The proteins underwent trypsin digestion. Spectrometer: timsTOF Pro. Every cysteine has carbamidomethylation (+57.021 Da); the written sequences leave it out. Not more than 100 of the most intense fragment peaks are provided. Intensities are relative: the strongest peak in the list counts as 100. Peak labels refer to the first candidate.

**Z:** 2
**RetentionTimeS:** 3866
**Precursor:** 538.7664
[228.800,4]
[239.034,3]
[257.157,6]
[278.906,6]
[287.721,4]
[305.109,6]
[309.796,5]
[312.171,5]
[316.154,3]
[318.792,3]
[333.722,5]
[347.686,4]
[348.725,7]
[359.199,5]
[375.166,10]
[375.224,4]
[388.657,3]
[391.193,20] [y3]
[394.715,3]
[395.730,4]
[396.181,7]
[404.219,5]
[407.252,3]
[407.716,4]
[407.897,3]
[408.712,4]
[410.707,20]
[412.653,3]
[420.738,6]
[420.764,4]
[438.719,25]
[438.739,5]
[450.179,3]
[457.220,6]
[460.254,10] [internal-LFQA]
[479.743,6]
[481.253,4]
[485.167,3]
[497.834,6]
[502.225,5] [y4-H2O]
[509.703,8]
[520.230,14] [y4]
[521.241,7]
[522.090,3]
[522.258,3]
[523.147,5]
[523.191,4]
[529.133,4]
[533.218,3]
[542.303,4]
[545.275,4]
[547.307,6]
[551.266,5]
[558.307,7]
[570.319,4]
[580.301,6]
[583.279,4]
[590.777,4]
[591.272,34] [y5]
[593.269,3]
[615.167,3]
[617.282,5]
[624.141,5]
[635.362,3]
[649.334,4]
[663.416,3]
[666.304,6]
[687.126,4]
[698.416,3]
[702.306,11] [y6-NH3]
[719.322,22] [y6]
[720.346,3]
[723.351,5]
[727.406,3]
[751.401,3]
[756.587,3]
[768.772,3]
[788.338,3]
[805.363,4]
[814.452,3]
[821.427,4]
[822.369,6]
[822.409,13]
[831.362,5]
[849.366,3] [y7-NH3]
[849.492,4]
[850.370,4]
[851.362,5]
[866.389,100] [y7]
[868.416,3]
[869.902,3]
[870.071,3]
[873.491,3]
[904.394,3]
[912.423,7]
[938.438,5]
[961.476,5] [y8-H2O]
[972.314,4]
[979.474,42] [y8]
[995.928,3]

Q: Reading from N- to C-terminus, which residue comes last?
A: Arginine, written R.

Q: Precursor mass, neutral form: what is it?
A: From (m/z − 1.00728) × 2 we get 1075.518 Da.

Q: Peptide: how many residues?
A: Number of residues: 9.

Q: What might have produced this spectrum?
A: PLFQAETDR
Probability correct: 99%

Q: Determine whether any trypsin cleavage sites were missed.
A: No.

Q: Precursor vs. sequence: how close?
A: The error is -10.7 ppm relative to the theoretical m/z of 538.7722.

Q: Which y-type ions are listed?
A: y3, y4, y5, y6, y7 and y8.